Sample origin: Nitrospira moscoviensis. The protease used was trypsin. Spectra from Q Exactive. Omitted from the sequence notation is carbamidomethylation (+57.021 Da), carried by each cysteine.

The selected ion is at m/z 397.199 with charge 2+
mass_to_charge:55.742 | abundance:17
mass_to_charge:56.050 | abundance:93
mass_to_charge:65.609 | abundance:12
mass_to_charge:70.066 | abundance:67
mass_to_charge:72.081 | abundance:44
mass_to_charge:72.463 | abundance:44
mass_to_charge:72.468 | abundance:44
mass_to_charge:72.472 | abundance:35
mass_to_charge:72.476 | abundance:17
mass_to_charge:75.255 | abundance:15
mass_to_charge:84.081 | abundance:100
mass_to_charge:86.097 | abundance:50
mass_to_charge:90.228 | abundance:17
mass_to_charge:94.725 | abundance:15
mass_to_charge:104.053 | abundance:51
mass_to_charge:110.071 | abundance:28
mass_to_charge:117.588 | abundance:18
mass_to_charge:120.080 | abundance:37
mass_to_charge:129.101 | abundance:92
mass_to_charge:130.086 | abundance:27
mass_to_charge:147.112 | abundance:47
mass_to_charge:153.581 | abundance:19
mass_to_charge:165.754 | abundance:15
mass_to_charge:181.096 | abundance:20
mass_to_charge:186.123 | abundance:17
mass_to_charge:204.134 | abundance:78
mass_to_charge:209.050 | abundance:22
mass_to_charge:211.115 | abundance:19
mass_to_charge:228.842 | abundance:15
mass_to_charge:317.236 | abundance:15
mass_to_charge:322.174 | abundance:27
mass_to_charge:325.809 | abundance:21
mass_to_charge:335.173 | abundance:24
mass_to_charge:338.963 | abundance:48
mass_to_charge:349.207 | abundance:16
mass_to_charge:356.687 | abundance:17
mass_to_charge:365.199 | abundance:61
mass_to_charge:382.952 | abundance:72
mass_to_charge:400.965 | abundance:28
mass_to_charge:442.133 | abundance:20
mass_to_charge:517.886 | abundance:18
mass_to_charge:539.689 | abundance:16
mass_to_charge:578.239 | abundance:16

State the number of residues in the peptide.
Peptide length = 7 residues.

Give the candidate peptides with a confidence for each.
M(+15.99)PTLMGK
Estimated confidence: very likely
Alternatives: none found

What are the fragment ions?
70.066 is Imm-P; 84.081 is Imm-K-NH3; 86.097 is Imm-L/I; 104.053 is Imm-M; 129.101 is y1-H2O+; 130.086 is y1-NH3+; 147.112 is y1+; 181.096 is b2-CH4SO+; 186.123 is y2-H2O+; 204.134 is y2+; 335.173 is y3+; 365.199 is parent-CH4SO++